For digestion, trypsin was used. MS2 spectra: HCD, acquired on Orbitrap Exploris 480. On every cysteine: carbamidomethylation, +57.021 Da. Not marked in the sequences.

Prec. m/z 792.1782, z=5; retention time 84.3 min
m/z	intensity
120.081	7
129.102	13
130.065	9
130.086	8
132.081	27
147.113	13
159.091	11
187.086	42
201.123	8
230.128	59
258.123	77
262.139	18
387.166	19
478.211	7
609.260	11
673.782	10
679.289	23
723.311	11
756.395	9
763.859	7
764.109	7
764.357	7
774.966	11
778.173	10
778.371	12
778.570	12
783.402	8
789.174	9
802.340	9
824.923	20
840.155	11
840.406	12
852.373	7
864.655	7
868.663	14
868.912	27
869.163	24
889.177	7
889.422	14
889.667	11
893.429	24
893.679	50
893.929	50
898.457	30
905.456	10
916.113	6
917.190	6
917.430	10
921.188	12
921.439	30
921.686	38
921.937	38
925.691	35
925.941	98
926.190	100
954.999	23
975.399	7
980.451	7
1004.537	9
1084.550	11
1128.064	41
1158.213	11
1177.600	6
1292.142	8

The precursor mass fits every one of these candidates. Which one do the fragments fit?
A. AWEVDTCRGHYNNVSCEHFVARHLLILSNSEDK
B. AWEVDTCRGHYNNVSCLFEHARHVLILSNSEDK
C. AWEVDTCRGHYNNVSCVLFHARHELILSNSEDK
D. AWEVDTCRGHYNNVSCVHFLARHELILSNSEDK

AWEVDTCRGHYNNVSCVLFHARHELILSNSEDK (C).

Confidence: 0.99
Ions assigned: y1+ +K = 147.11 | y2+ +D = 262.14 | y4+ +SE = 478.21 | y6+ +SN = 679.29 | y8+ +IL = 905.46 | y13++ = 756.40 | y14++ +H = 824.92 | y15++ +F = 898.46 | y16++ +L = 955.00 | y17++ +V = 1004.54 | y18++ +C = 1084.55 | y19++ +S = 1128.06 | y20++ +V = 1177.60 | b2+ +AW = 258.12 | b3+ +E = 387.17 | b13++ = 802.34 | b16++ +VSC = 975.40 | b24+++ = 980.45 | y1-H2O+ = 129.10 | y1-NH3+ = 130.09 | a2+ = 230.13 | imm(F) = 120.08 | imm(W) = 159.09